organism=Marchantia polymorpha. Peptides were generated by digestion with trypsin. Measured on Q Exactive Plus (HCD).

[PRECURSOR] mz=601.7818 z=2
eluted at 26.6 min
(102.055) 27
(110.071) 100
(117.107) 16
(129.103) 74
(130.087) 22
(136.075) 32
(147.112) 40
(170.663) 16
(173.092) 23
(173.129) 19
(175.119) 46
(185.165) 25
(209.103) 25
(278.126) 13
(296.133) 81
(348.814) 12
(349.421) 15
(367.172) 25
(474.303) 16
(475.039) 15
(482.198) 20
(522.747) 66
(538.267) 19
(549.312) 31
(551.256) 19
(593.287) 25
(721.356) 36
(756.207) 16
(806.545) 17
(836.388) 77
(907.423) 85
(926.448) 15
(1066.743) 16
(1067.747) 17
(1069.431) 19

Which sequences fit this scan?
1. TGHAN[Deamidated]GDVGAFR | 0.99

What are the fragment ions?
110.071 imm. H, 175.119 y1+, 209.103 internal HA, 278.126 b3-H2O+, 296.133 b3+, 367.172 b4+, 482.198 b5+, 522.747 y10++, 549.312 y5+, 551.256 y11++, 721.356 y7+, 836.388 y8+, 907.423 y9+

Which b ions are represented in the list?
b3, b4 and b5.

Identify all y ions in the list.
y1, y5, y7, y8, y9, y10 and y11.

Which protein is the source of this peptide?
IAA-alanine resistance protein 1 (Mp_1g09970, A0AAF6ANG9), residues 87 to 98; it is shared, with other genes numbering 1.

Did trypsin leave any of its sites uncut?
Count: 0.